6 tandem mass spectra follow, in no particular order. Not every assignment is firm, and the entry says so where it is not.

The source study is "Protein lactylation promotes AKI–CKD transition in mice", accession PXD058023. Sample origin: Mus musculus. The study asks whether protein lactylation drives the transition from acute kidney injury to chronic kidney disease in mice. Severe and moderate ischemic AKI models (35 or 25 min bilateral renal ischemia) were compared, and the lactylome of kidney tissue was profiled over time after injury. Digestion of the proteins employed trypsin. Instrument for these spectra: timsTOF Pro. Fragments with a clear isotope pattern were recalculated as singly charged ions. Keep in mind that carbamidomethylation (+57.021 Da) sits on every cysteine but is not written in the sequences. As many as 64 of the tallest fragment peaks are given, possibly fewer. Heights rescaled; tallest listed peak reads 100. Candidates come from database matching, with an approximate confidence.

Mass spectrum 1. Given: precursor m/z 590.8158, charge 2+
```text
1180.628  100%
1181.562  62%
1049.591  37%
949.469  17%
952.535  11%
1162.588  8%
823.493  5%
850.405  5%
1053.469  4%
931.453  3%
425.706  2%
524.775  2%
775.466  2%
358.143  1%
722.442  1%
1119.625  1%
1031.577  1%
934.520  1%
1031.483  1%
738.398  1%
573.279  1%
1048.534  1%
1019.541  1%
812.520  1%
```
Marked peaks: b3 (358.143) | y5 (722.442) | y6 (823.493) | y7-H2O (934.520) | y7 (952.535) | y8-H2O (1031.577) | y8 (1049.591) | precursor (1180.628)
Possible peptides:
  MPETK[hydroxyisobutyryl]TIFK 0.80
  MPETKTIFK[hydroxyisobutyryl] 0.10
Positional isomers that this scan does not fully resolve.
Taxon: Mus musculus | Observed mass: 1179.617 Da

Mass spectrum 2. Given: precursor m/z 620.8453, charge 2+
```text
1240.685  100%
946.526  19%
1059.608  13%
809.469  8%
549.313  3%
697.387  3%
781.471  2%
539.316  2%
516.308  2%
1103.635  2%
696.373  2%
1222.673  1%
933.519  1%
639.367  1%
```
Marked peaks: b5 (549.313) | b6 (696.373) | a7 (781.471) | b7 (809.469) | y7 (933.519) | b8 (946.526) | b9 (1059.608) | y9 (1103.635) | precursor (1240.685)
Possible peptides:
  HGILQFLHIY 0.99
PTMs: none | Observed mass: 1239.676 Da | Specificity: one end was not made by the enzyme

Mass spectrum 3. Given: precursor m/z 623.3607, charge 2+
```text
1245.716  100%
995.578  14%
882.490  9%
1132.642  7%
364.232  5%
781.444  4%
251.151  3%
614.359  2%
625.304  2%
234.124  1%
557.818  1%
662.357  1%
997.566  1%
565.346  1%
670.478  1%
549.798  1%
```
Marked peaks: b2 (251.151) | b3 (364.232) | y9-H2O++ (557.818) | precursor-H2O++ (614.359) | y6 (781.444) | y7 (882.490) | y8 (995.578) | y9 (1132.642) | precursor (1245.716)
Possible peptides:
  LHITVSK[hydroxyisobutyryl]AYK 0.40
Observed mass: 1244.707 Da

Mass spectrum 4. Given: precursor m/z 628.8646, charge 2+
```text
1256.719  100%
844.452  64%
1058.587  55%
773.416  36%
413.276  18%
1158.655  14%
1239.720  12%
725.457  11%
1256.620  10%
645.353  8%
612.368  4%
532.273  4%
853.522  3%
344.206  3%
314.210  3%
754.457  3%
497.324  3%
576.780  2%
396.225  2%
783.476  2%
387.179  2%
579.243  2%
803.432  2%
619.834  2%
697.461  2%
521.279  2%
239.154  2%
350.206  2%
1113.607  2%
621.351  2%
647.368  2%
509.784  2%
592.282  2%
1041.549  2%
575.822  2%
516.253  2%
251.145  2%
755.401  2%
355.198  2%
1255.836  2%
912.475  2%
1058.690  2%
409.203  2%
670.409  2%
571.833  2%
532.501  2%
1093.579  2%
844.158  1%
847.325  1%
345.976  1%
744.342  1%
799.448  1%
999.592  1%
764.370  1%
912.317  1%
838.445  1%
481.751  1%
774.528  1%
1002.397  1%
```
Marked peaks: VK[hydroxyisobutyryl] internal (314.210) | b3 (413.276) | y8-NH3++ (521.279) | y4 (532.273) | b5 (612.368) | y5 (645.353) | a6 (697.461) | b6 (725.457) | y6-H2O (755.401) | y6 (773.416) | y7 (844.452) | b7 (853.522) | y8-NH3 (1041.549) | y8 (1058.587) | b9-NH3 (1093.579) | precursor (1256.719)
Possible peptides:
  VVK[hydroxyisobutyryl]AQIQEQK 0.90
PTMs: hydroxyisobutyrylation on K3 | Observed mass: 1255.715 Da

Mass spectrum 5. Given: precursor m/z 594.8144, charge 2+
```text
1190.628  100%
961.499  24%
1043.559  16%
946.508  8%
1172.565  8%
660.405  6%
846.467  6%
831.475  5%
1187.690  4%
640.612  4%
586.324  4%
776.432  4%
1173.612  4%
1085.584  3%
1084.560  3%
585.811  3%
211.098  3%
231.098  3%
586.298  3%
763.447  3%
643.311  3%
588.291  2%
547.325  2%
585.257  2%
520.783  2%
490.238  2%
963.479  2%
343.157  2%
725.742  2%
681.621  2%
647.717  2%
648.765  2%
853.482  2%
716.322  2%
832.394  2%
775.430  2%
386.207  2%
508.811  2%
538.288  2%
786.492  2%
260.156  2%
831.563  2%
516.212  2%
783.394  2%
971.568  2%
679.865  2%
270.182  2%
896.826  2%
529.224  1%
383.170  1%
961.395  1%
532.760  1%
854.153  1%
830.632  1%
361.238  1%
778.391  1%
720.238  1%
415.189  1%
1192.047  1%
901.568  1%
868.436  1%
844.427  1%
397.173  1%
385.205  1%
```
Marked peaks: b3 (343.157) | y2 (361.238) | b4-NH3 (397.173) | b5 (529.224) | y3 (547.325) | precursor-H2O++ (585.811) | precursor-NH3++ (586.298) | y4 (660.405) | y5 (775.430) | y6 (846.467) | y7 (961.499)
Possible peptides:
  NLDADIWK[hydroxyisobutyryl]K 0.70
  NLDADIWKK[hydroxyisobutyryl] 0.20
Positional isomers that this scan does not fully resolve.
Taxon: Mus musculus | Observed mass: 1187.614 Da

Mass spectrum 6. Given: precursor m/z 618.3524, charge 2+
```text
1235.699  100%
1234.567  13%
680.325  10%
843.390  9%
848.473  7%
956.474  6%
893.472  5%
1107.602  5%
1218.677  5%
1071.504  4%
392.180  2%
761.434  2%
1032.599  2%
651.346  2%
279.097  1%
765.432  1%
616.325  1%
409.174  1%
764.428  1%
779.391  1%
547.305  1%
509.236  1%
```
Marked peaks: y5 (651.346) | y6 (764.428) | y7 (893.472) | y8 (1107.602) | precursor (1235.699)
Possible peptides:
  KK[hydroxyisobutyryl]EIYELAR 0.25
  K[hydroxyisobutyryl]KEIYELAR 0.15
Positional isomers that this scan does not fully resolve.
Observed mass: 1234.690 Da